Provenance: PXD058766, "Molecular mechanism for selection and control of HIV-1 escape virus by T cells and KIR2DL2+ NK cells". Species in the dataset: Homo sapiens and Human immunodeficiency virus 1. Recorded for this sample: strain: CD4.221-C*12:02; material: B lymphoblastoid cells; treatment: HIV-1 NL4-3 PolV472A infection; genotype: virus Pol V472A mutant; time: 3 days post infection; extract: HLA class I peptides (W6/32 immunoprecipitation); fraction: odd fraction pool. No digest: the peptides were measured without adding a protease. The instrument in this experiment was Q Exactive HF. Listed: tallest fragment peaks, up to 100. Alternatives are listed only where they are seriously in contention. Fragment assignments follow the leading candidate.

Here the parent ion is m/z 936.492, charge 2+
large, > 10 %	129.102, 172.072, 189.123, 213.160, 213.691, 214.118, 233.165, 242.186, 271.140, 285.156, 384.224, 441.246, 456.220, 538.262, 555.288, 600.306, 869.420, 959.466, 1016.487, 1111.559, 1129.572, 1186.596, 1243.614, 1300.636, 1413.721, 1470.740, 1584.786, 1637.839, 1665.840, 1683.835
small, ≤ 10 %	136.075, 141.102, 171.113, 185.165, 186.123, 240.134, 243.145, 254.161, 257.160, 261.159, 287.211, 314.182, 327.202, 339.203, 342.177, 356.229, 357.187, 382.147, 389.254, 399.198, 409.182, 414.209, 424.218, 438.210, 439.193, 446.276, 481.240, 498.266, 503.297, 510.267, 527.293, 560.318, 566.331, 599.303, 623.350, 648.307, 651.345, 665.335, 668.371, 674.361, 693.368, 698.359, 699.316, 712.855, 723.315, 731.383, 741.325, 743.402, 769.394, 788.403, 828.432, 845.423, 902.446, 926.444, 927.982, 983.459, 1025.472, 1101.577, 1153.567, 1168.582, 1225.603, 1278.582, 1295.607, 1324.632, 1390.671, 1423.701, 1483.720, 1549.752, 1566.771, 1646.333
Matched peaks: 189.123 -> y2 +LG, 743.402 -> y9, 1483.720 -> y21, 261.159 -> b2 +FL, 389.254 -> b3 +K, 446.276 -> b4 +G, 503.297 -> b5 +G, 560.318 -> b6 +G, 674.361 -> b8 +GG, 731.383 -> b9 +G, 788.403 -> b10 +G, 845.423 -> b11 +G, 902.446 -> b12 +G, 959.466 -> b13 +G, 1016.487 -> b14 +G, 1129.572 -> b15 +L, 1186.596 -> b16 +G, 1243.614 -> b17 +G, 1300.636 -> b18 +G, 1413.721 -> b19 +L, 1470.740 -> b20 +G, 1584.786 -> b21 +N, 171.113 -> y2-H2O, 384.224 -> y4-H2O, 243.145 -> b2-H2O, 600.306 -> b7-NH3, 1111.559 -> b15-H2O, 1168.582 -> b16-H2O, 1225.603 -> b17-H2O, 698.359 -> b19-H2O²⁺, 1566.771 -> b21-H2O, 1665.840 -> b22-H2O, 233.165 -> a2, 1101.577 -> a15, 927.982 -> precursor-NH3²⁺, 172.072 -> int. GN, 185.165 -> int. VL-CO, 186.123 -> int. KG, 213.160 -> int. VL, 214.118 -> int. NV, 242.186 -> int. LK, 271.140 -> int. GNV, 285.156 -> int. LGN, 327.202 -> int. NVL, 342.177 -> int. GLGN, 356.229 -> int. LKGG
Call: FLKGGGGGGGGGGGLGGGLGNVLG
Match confidence: confident, 99%
Other contenders: none
Mods: none | Formula: C80H130N26O26 | Calculated monoisotopic mass: 1870.9650 Da | Share of listed intensity explained: 55% | Cleavages seen: 20 of 23 | Protein: Calpain small subunit 1 (CAPNS1, P04632) | Protein positions: 7-30 | Protein's organism: Homo sapiens | Neutral mass: 1870.969 Da